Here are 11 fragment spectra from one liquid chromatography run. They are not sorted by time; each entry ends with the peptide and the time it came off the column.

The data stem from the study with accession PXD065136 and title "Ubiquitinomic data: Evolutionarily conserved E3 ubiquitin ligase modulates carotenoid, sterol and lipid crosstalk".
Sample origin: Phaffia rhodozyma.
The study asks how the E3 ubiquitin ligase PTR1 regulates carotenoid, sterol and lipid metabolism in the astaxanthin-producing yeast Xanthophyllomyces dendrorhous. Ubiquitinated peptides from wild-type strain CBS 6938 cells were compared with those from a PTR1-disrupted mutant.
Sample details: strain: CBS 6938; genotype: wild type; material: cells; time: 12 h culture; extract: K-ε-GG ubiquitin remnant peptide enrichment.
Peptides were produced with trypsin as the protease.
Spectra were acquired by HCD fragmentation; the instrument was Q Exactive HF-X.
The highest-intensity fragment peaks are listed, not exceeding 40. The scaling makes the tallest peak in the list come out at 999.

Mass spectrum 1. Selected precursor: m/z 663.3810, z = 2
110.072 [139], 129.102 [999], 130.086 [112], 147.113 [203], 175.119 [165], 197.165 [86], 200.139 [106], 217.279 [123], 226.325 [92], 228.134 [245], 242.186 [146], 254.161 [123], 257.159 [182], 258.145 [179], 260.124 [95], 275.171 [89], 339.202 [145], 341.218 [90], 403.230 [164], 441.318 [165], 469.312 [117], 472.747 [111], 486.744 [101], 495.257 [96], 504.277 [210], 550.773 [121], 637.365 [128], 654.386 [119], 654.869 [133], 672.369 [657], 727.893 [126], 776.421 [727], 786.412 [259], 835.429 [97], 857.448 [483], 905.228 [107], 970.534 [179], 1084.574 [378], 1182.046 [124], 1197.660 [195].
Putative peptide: KLNIANPATGAQK, very strong, 99%
Peaks accounted for: y1-H2O = 129.102, y1-NH3 = 130.086, y1 = 147.113, LN-CO internal = 200.139, LN internal = 228.134, b2 = 242.186, y2-H2O = 257.159, y2-NH3 = 258.145, y2 = 275.171, b3-NH3 = 339.202, LNI internal = 341.218, y4 = 403.230, a4 = 441.318, b4 = 469.312, y5 = 504.277, b6-NH3 = 637.365, b6 = 654.386, prec-NH3^2+ = 654.869, y7 = 672.369, y8 = 786.412, y9 = 857.448, y10 = 970.534, y11 = 1084.574, y12 = 1197.660
tR = 31.4 min

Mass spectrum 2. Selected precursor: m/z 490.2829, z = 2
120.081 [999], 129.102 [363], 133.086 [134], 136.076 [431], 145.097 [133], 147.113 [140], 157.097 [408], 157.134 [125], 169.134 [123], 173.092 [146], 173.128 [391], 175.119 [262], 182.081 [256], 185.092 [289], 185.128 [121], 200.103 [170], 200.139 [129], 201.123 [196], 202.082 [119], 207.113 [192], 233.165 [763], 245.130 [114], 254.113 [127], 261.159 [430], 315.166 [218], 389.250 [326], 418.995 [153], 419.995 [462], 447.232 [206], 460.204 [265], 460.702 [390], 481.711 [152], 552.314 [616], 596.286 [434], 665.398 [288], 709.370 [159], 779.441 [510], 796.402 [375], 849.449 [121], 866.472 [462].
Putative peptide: LSNLYLTR, very strong, 99%
Peaks accounted for: Y immonium = 136.076, a2 = 173.128, y1 = 175.119, b2 = 201.123, b3 = 315.166, y3 = 389.250, y4 = 552.314, y5 = 665.398, y6 = 779.441, y7-NH3 = 849.449, y7 = 866.472
tR = 53.8 min

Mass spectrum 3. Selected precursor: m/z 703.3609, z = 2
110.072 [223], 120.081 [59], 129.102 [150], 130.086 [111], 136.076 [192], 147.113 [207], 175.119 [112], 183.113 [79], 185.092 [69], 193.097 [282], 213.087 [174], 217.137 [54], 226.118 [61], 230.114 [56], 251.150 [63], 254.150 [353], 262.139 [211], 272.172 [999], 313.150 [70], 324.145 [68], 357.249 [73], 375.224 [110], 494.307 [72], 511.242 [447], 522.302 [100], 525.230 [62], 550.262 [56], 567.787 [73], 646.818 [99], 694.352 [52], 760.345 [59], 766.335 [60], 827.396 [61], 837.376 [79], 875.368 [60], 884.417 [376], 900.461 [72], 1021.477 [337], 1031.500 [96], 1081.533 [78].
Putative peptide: LSAIHGGTYMLDK, very strong, 99%
Peaks accounted for: H immonium = 110.072, y1-H2O = 129.102, y1-NH3 = 130.086, Y immonium = 136.076, y1 = 147.113, b2-H2O = 183.113, IH internal = 251.150, b3-H2O = 254.150, y2 = 262.139, y3 = 375.224, a5 = 494.307, y9^2+ = 511.242, b5 = 522.302, y10^2+ = 567.787, y12^2+ = 646.818, prec-H2O^2+ = 694.352, y7 = 827.396, y8 = 884.417, b9 = 900.461, y9 = 1021.477, b10 = 1031.500
tR = 53.8 min

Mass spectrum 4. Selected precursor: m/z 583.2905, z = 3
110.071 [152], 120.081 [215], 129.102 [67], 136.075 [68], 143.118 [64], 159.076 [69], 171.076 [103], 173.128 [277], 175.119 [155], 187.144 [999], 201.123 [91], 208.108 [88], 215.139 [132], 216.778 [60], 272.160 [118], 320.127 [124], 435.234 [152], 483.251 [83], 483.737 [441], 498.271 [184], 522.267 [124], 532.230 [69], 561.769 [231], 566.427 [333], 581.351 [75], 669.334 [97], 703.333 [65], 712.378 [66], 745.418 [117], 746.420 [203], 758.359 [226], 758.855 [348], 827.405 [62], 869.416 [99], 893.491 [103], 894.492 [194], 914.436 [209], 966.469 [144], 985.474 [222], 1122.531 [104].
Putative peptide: TIQPWHASSAFSPYR, very strong, 99%
Peaks accounted for: H immonium = 110.071, F immonium = 120.081, Y immonium = 136.075, AS internal = 159.076, y1 = 175.119, a2 = 187.144, b2 = 215.139, y3 = 435.234, y4 = 522.267, y10^2+ = 561.769, y5 = 669.334, y12^2+ = 703.333, y13-H2O^2+ = 758.359, y13-NH3^2+ = 758.855, y7 = 827.405, y8 = 914.436, y9 = 985.474, y10 = 1122.531
tR = 72.3 min

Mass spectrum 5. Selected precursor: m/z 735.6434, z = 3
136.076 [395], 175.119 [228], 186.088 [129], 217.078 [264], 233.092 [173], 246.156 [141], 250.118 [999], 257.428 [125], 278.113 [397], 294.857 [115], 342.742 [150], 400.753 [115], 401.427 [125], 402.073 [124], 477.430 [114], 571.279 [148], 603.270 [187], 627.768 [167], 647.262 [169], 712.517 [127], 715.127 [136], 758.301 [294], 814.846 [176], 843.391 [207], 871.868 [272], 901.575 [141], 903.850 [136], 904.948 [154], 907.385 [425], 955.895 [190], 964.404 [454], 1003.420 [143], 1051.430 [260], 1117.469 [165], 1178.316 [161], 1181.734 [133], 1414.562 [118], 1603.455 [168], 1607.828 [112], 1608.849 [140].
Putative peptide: NYNANITC[Carbamidomethyl]HNC[Carbamidomethyl]GSQGHMAR, very strong, 99%
Peaks accounted for: Y immonium = 136.076, y1 = 175.119, NA internal = 186.088, y2 = 246.156, a2 = 250.118, b2 = 278.113, y5 = 571.279, y11^2+ = 627.768, y13^2+ = 758.301, y14^2+ = 814.846, y8 = 843.391, y15^2+ = 871.868, y16^2+ = 907.385, y17-NH3^2+ = 955.895, y17^2+ = 964.404, y9 = 1003.420, y10 = 1117.469, y12 = 1414.562
tR = 25.8 min

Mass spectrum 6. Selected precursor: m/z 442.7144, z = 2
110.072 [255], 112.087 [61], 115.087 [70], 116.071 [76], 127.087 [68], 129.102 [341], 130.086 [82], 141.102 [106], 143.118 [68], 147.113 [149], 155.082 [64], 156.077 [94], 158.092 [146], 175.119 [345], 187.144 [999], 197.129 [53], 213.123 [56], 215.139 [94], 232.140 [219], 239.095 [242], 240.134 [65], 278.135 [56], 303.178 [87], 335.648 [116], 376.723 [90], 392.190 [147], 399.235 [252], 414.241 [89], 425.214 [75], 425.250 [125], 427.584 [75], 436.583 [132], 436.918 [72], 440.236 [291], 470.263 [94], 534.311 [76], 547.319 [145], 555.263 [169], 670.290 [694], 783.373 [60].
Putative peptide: TLDDHQR, very strong, 99%
Peaks accounted for: H immonium = 110.072, R-NH3 immonium = 112.087, y1-NH3 = 158.092, y1 = 175.119, a2 = 187.144, b2-H2O = 197.129, b2 = 215.139, y4^2+ = 278.135, y2 = 303.178, y5^2+ = 335.648, y6^2+ = 392.190, y3 = 440.236, y4 = 555.263, y5 = 670.290, y6 = 783.373
tR = 7.3 min

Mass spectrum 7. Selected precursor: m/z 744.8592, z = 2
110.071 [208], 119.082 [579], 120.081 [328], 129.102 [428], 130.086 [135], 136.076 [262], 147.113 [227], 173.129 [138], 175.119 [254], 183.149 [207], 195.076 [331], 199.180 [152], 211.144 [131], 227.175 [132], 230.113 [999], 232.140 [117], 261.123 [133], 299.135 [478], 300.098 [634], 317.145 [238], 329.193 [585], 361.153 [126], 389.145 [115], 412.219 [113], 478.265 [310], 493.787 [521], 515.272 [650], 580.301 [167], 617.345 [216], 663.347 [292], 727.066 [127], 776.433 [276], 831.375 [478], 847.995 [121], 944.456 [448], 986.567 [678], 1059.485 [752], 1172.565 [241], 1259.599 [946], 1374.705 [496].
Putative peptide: TQSIDLSNDWPGR, very strong, 99%
Peaks accounted for: y1 = 175.119, b2 = 230.113, y2 = 232.140, b3-H2O = 299.135, b3 = 317.145, y3 = 329.193, b4-H2O = 412.219, y4 = 515.272, y7 = 831.375, y8 = 944.456, y9 = 1059.485, y10 = 1172.565, y11 = 1259.599
tR = 74.2 min

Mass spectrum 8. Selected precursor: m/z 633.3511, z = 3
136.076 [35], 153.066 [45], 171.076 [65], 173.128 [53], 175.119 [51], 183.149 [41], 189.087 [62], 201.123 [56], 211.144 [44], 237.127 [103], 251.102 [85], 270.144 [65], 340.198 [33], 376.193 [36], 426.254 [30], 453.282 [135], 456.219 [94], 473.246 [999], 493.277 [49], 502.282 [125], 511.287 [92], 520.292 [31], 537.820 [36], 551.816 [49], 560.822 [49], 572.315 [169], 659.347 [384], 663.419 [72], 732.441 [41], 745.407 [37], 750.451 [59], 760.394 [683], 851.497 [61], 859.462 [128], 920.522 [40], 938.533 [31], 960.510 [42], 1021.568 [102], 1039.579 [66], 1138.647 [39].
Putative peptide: K[GG]PLPLSTSTVTSVPSNR, very strong, 98%
Peaks accounted for: ST-H2O internal = 171.076, LS-CO internal = 173.128, y1 = 175.119, PL-CO internal = 183.149, ST internal = 189.087, LS internal = 201.123, PL internal = 211.144, y4^2+ = 237.127, b2 = 340.198, y3 = 376.193, b7^2+ = 426.254, b3 = 453.282, y4-NH3 = 456.219, y4 = 473.246, b9-H2O^2+ = 511.287, b9^2+ = 520.292, b10-H2O^2+ = 560.822, y5 = 572.315, y6 = 659.347, b5 = 663.419, b6-H2O = 732.441, b6 = 750.451, y7 = 760.394, b7 = 851.497, y8 = 859.462, b8-H2O = 920.522, b8 = 938.533, y9 = 960.510, b9-H2O = 1021.568, b9 = 1039.579, b10 = 1138.647
tR = 56.3 min

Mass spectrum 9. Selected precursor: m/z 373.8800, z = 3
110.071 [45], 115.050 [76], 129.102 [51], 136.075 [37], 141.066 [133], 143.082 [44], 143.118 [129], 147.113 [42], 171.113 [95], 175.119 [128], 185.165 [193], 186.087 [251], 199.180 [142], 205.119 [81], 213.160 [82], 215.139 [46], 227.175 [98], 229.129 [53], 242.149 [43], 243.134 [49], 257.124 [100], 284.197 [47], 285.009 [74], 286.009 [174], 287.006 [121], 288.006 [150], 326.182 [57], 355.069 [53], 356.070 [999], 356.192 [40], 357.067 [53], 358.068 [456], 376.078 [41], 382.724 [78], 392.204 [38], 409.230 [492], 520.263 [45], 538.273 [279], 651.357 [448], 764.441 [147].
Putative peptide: GGAAVILEPHR, very strong, 99%
Peaks accounted for: H immonium = 110.071, b2 = 115.050, AA internal = 143.082, AV-CO internal = 143.118, AV internal = 171.113, y1 = 175.119, VI-CO internal = 185.165, b3 = 186.087, IL-CO internal = 199.180, y3^2+ = 205.119, VI internal = 213.160, LE-CO internal = 215.139, IL internal = 227.175, a4 = 229.129, AAV internal = 242.149, LE internal = 243.134, b4 = 257.124, AVI internal = 284.197, y5^2+ = 326.182, b5 = 356.192, y6^2+ = 382.724, y3-NH3 = 392.204, y3 = 409.230, y4-H2O = 520.263, y4 = 538.273, y5 = 651.357, y6 = 764.441
tR = 35.7 min

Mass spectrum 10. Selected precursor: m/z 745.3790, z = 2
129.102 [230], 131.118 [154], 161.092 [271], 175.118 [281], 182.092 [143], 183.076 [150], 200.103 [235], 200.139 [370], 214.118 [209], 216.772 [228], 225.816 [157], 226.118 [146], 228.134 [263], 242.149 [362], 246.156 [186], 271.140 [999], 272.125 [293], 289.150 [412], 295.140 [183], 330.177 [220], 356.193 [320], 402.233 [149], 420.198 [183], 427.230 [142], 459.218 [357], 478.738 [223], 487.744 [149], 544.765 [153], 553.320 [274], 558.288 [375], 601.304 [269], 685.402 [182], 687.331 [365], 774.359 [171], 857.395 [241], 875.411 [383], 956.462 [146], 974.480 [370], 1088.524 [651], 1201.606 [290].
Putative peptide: SK[GG]EVESTVNIQAA, very strong, 99%
Peaks accounted for: y2 = 161.092, QA internal = 200.103, NI-CO internal = 200.139, VN internal = 214.118, NI internal = 228.134, IQ internal = 242.149, y3-H2O = 271.140, y3-NH3 = 272.125, y3 = 289.150, b2 = 330.177, NIQ internal = 356.193, y4 = 402.233, NIQA internal = 427.230, b3 = 459.218, b8-H2O^2+ = 478.738, b8^2+ = 487.744, b9^2+ = 544.765, b4 = 558.288, b10^2+ = 601.304, b5 = 687.331, b6 = 774.359, b7-H2O = 857.395, b7 = 875.411, b8-H2O = 956.462, b8 = 974.480, b9 = 1088.524, b10 = 1201.606
tR = 44.3 min

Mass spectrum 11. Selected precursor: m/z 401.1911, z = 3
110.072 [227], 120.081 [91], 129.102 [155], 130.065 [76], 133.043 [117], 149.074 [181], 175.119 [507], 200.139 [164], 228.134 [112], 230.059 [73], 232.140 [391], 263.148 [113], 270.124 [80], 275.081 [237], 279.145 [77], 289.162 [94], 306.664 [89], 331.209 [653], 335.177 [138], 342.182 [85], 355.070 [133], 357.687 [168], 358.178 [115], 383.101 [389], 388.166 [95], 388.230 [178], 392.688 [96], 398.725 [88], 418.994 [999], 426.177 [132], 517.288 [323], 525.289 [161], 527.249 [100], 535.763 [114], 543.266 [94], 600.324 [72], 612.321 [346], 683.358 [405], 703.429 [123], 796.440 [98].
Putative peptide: MC[Carbamidomethyl]NLASHVNR, very strong, 99%
Peaks accounted for: H immonium = 110.072, C(cam) immonium = 133.043, y1 = 175.119, y4^2+ = 263.148, y2 = 289.162, y5^2+ = 306.664, y6^2+ = 342.182, C[Carbamidomethyl]NL internal = 388.166, y3 = 388.230, y7^2+ = 398.725, y4 = 525.289, y9-NH3^2+ = 527.249, y9^2+ = 535.763, y5 = 612.321, y6 = 683.358, y7 = 796.440
tR = 25.0 min